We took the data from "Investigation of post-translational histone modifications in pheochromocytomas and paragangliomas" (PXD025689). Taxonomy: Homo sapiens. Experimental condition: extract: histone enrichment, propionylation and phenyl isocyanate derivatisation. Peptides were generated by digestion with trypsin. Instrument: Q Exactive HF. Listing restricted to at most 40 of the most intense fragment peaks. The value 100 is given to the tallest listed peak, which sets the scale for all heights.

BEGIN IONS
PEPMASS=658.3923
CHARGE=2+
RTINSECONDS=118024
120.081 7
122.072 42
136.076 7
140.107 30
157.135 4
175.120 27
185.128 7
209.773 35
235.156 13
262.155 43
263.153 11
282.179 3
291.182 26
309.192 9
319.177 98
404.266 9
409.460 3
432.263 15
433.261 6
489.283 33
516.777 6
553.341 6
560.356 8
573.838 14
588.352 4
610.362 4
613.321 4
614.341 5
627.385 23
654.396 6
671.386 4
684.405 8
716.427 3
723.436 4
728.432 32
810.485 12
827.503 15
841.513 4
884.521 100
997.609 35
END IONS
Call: [Propionyl]-KLK[Propionyl]AMSLLGSR
Est. probability: 40%
Next best: K[Propionyl]LK[Propionyl]AMSLLGSR (confidence 25%); other (confidence 35%)
The doubt is over which residue is modified.
Measured neutral mass: 1314.770 Da
Ion assignments under the best match:
m/z 884.521: b7+
m/z 319.177: y3+
m/z 262.155: y2+
m/z 997.609: b8+
m/z 175.120: y1+
m/z 432.263: y4+
m/z 684.405: b5+
m/z 185.128: b1+
m/z 157.135: a1+